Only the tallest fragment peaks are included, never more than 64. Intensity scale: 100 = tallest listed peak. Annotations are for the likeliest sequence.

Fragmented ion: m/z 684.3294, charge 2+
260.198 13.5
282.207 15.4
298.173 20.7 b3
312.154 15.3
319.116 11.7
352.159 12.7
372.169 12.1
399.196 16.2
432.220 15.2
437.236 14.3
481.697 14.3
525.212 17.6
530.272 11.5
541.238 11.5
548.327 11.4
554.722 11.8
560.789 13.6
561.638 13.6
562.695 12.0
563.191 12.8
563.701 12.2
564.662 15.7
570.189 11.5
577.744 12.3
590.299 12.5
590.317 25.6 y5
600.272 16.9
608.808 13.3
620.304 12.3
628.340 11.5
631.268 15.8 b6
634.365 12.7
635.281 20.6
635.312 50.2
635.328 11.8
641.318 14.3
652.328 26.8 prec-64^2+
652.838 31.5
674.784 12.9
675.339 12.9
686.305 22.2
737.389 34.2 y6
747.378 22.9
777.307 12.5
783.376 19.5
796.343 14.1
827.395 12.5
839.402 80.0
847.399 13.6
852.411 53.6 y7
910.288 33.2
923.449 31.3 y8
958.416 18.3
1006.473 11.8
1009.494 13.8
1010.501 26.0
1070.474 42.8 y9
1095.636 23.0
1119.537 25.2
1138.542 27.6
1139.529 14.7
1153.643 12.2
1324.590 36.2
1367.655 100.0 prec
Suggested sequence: SPIM[Oxidation]ADFSSQIR (prob. 0.90)
PTMs: oxidation on M4
Error: -7.9 ppm
Intensity explained: 26%
Bonds covered: 5 of 11
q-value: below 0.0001
Source protein: Cullin associated and neddylation dissociated 2 (putative) (CAND2, E1BNE2)
Protein's organism: Bos taurus

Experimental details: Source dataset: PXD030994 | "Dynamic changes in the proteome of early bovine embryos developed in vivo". Source species: Bos taurus. The sample: strain: Holstein (donor dams); material: pooled embryos; setting: developed in vivo; time: blastocyst. The peptides result from digestion with trypsin. For these measurements the instrument was timsTOF Pro.